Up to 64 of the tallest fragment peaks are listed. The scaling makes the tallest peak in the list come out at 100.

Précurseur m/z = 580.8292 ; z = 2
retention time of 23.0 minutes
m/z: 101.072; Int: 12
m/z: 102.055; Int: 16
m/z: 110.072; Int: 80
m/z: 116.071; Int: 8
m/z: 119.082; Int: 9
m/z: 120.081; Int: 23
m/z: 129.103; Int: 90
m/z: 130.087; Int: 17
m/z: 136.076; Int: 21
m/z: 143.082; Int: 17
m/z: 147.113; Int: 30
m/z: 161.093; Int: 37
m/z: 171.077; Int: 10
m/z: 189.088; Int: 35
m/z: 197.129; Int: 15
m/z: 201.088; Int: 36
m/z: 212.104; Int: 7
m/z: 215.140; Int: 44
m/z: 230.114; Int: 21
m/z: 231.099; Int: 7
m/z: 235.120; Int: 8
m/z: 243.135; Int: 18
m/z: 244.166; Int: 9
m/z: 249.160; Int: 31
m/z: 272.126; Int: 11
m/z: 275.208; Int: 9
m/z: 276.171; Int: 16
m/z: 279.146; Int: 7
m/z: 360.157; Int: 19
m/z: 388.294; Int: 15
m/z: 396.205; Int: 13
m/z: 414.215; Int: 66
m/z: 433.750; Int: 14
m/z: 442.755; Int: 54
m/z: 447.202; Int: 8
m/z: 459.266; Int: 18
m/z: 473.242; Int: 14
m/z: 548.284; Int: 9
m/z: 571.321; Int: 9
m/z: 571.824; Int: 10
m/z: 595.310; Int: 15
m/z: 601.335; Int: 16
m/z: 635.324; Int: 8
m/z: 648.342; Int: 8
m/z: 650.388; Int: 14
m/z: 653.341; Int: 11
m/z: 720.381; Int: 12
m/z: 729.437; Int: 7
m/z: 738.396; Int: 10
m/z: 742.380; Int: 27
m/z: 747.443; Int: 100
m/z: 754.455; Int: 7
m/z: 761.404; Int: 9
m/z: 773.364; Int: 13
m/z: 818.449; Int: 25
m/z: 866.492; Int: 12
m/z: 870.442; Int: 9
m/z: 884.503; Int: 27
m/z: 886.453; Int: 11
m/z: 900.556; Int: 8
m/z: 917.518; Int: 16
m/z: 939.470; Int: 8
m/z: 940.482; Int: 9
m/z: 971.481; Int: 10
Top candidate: YIHPFDLKK, probability 99%
Modified residues: none | Calculated mass: 1159.6390 Da | Mass error: +4.2 ppm | Explained intensity: 56% | Bonds covered: 6 of 8 | Neutral mass: 1159.644 Da | Termini: one end was not made by the enzyme
Assigned peaks:
m/z: 101.072; Int: 12 <?>
m/z: 102.055; Int: 16 <?>
m/z: 110.072; Int: 80 <H immonium>
m/z: 116.071; Int: 8 <?>
m/z: 119.082; Int: 9 <?>
m/z: 120.081; Int: 23 <F immonium>
m/z: 129.103; Int: 90 <y1-H2O>
m/z: 130.087; Int: 17 <y1-NH3>
m/z: 136.076; Int: 21 <Y immonium>
m/z: 143.082; Int: 17 <?>
m/z: 147.113; Int: 30 <y1>
m/z: 161.093; Int: 37 <?>
m/z: 171.077; Int: 10 <?>
m/z: 189.088; Int: 35 <?>
m/z: 197.129; Int: 15 <?>
m/z: 201.088; Int: 36 <?>
m/z: 212.104; Int: 7 <?>
m/z: 215.140; Int: 44 <?>
m/z: 230.114; Int: 21 <?>
m/z: 231.099; Int: 7 <?>
m/z: 235.120; Int: 8 <internal HP>
m/z: 243.135; Int: 18 <?>
m/z: 244.166; Int: 9 <?>
m/z: 249.160; Int: 31 <a2>
m/z: 272.126; Int: 11 <?>
m/z: 275.208; Int: 9 <y2>
m/z: 276.171; Int: 16 <?>
m/z: 279.146; Int: 7 <?>
m/z: 360.157; Int: 19 <internal PFD>
m/z: 388.294; Int: 15 <y3>
m/z: 396.205; Int: 13 <b3-H2O>
m/z: 414.215; Int: 66 <b3>
m/z: 433.750; Int: 14 <y7-H2O++>
m/z: 442.755; Int: 54 <y7++>
m/z: 447.202; Int: 8 <?>
m/z: 459.266; Int: 18 <?>
m/z: 473.242; Int: 14 <internal PFDL>
m/z: 548.284; Int: 9 <?>
m/z: 571.321; Int: 9 <?>
m/z: 571.824; Int: 10 <prec-H2O++>
m/z: 595.310; Int: 15 <?>
m/z: 601.335; Int: 16 <internal PFDLK>
m/z: 635.324; Int: 8 <?>
m/z: 648.342; Int: 8 <?>
m/z: 650.388; Int: 14 <y5>
m/z: 653.341; Int: 11 <?>
m/z: 720.381; Int: 12 <?>
m/z: 729.437; Int: 7 <y6-H2O>
m/z: 738.396; Int: 10 <?>
m/z: 742.380; Int: 27 <?>
m/z: 747.443; Int: 100 <y6>
m/z: 754.455; Int: 7 <?>
m/z: 761.404; Int: 9 <?>
m/z: 773.364; Int: 13 <b6>
m/z: 818.449; Int: 25 <?>
m/z: 866.492; Int: 12 <y7-H2O>
m/z: 870.442; Int: 9 <?>
m/z: 884.503; Int: 27 <y7>
m/z: 886.453; Int: 11 <b7>
m/z: 900.556; Int: 8 <?>
m/z: 917.518; Int: 16 <?>
m/z: 939.470; Int: 8 <?>
m/z: 940.482; Int: 9 <?>
m/z: 971.481; Int: 10 <?>

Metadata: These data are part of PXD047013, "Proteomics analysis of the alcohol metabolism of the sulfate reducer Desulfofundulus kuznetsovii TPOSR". organism=Desulfofundulus sp. TPOSR. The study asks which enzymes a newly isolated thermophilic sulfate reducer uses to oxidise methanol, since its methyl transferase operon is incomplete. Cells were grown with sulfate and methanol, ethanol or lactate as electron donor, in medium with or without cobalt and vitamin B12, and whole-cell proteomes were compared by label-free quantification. The proteins had been digested by trypsin. Note that the data were acquired on Orbitrap Exploris 480 with HCD fragmentation.